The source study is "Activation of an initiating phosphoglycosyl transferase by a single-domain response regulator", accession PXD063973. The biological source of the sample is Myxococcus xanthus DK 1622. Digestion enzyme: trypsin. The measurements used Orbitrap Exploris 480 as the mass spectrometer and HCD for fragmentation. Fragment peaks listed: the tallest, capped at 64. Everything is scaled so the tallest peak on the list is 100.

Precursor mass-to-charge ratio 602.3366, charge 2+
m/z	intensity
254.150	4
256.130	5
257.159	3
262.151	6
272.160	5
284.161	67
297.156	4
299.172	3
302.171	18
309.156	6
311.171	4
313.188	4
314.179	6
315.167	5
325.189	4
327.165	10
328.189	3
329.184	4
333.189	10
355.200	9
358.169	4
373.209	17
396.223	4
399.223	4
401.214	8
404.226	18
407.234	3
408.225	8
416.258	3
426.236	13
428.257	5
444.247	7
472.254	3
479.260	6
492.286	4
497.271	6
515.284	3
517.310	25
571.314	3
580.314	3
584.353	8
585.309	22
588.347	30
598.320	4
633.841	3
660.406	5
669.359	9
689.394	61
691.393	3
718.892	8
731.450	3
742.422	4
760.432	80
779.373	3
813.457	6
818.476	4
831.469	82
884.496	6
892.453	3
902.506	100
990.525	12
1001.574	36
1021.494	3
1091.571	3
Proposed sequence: TTVAAATALAASR
Probability: 0.99
Mods: none
Molecular formula: C50H90N16O18
Monoisotopic mass: 1202.6619 Da
Matched intensity: 78%
Protein match: arsenite-transporting ATPase (MXAN_4294, Q1D4F4)
Protein positions: 16-28
Stretches of unproven order: S12-R13
What each peak is:
mz,ion
262.151,y2
333.189,y3
404.226,y4
517.310,y5
588.347,y6
689.394,y7
760.432,y8
831.469,y9
902.506,y10
1001.574,y11
302.171,b3
373.209,b4
444.247,b5
515.284,b6
742.422,y8-18
813.457,y9-18
407.234,y9-18(2+)
884.496,y10-18
492.286,y11-18(2+)
284.161,b3-18
355.200,b4-18
426.236,b5-18
497.271,b6-18
598.320,b7-18
669.359,b8-18
254.150,int TVA-18
272.160,int TVA
313.188,int VAAA
315.167,int AAAT